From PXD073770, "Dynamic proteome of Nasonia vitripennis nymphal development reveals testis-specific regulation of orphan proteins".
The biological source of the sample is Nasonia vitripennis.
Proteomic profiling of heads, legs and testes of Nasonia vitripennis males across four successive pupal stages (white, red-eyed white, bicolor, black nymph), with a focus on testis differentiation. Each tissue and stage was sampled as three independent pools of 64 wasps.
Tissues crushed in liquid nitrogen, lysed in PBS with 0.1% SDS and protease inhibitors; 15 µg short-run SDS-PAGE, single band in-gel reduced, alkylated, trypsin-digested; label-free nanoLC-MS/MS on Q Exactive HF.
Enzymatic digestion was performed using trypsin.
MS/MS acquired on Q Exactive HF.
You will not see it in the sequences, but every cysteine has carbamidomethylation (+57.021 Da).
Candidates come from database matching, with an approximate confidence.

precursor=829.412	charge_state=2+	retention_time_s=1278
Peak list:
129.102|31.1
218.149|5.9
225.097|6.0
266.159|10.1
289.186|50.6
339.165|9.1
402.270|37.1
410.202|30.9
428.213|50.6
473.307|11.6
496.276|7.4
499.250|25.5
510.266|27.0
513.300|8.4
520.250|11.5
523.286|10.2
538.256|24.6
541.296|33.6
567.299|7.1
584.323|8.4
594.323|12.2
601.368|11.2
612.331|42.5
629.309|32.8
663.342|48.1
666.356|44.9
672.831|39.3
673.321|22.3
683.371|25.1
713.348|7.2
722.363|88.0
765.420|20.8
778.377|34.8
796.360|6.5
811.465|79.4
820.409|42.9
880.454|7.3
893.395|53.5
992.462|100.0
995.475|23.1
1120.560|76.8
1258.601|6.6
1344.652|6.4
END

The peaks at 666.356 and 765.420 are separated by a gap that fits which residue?
Gap of 99.064 observed, consistent with residue mass 99.068 for valine (V).

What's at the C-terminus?
It is arginine (R).

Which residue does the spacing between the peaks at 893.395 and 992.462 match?
The gap is 99.067, which matches valine (V), residue mass 99.068.

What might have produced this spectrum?
VDVSHKVDDSSGSIGR
Reliability: almost certain

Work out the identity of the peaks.
- 225.097: internal SH
- 266.159: internal HK
- 510.266: a5
- 520.250: b5-H2O
- 538.256: b5
- 629.309: y12²⁺
- 663.342: y7
- 666.356: b6
- 672.831: y13²⁺
- 713.348: y14-H2O²⁺
- 722.363: y14²⁺
- 765.420: b7
- 778.377: y8
- 820.409: prec-H2O²⁺
- 880.454: b8
- 893.395: y9
- 992.462: y10
- 995.475: b9
- 1120.560: y11
- 1344.652: y13

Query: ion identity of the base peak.
What appears at m/z 992.462 is y10, namely the last 10 residues (VDDSSGSIGR), charge 1+.

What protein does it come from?
Glycine--tRNA ligase (100123216, A0A7M7GBT4), residues 645 to 660.

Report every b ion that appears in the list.
b5, b6, b7, b8 and b9.

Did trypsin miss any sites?
Yes; the enzyme missed 1, after K6.